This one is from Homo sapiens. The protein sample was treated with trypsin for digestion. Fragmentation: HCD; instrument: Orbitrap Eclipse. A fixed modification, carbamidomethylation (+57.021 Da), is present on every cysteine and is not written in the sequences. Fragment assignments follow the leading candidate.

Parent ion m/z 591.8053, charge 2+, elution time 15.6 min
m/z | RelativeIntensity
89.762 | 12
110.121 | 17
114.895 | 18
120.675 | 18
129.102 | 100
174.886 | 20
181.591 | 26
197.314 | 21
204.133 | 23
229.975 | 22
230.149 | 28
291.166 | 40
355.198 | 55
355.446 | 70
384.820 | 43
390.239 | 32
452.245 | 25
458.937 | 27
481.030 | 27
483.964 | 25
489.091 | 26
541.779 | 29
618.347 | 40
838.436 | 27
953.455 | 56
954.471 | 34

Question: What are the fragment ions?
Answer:
- y2, 204.133
- y3, 291.166
- y4, 390.239
- y6, 618.347
- y8, 838.436
- y9, 953.455
- b2, 230.149
- y1-H2O, 129.102

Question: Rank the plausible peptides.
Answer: TKDGYVEVSGK (confidence 99%)

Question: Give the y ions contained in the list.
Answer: y2, y3, y4, y6, y8 and y9.

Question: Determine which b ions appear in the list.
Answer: b2.

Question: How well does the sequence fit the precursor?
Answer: The computed m/z is 591.8037; the error is therefore +2.7 ppm.